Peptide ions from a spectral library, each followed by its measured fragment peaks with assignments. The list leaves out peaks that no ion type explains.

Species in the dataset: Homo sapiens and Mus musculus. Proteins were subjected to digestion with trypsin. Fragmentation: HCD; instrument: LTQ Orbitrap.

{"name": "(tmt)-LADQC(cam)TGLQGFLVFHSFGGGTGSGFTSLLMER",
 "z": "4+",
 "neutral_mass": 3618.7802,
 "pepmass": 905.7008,
 "peak_mz": [110.071,120.081,133.043,175.119,205.097,225.098,230.170,285.134,318.181,343.254,414.291,435.201,529.318,548.285,657.375,661.369,748.400,789.411,817.405,849.447,918.453,975.475,996.515,1053.537,1060.562,1088.557,1140.568,1197.589,1469.700,1616.767,1703.798],
 "y": [0.26,0.52,0.11,0.41,0.12,0.14,0.53,0.22,0.16,0.28,0.28,0.25,0.97,0.36,0.57,0.23,0.41,0.17,0.29,0.57,0.24,1.00,0.18,0.31,0.16,0.29,0.15,0.20,0.19,0.18,0.28],
 "assignment": ["Imm-H","Imm-F","Imm-C(cam)","y1","internal GF","internal HS","intact tag","internal FH","internal GFL","b1","b2","y3","b3","y4","b4","y5","y6","a5","b5","y7","b6","b7","y8","y9","a8","b8","y10","y11","y15","y16","y17"]}
Confidence in the match: almost certain